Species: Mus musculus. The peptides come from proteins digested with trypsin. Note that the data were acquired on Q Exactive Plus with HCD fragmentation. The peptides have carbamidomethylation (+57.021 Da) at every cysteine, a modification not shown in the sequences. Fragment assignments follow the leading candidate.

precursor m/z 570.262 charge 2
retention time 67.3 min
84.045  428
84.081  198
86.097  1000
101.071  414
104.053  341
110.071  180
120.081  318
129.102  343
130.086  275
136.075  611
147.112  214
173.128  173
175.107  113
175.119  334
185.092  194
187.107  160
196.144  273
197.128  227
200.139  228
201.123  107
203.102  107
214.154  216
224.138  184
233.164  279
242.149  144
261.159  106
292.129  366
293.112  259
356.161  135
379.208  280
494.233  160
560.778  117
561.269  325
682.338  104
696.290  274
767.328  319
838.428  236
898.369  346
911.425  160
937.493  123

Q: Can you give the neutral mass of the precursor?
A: The value is 1138.509 Da, the product of (m/z − 1.00728) and 2.

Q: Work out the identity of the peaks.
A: 84.045 (immonium Q-NH3) | 86.097 (immonium L/I) | 101.071 (a1) | 104.053 (immonium M) | 120.081 (immonium F) | 175.119 (y1) | 214.154 (a2) | 224.138 (b2-H2O) | 242.149 (b2) | 356.161 (b3-NH3) | 379.208 (y3) | 494.233 (y4) | 696.290 (y6) | 767.328 (y7) | 898.369 (y8)

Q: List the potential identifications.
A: QLMASDDFGR
Estimated confidence: 99%

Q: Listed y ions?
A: y1, y3, y4, y6, y7 and y8.

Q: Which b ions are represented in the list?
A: b2.

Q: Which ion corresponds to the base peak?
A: Ion immonium L/I is the peak at m/z 86.097: the immonium ion of leucine or isoleucine.

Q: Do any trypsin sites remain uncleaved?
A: No, none.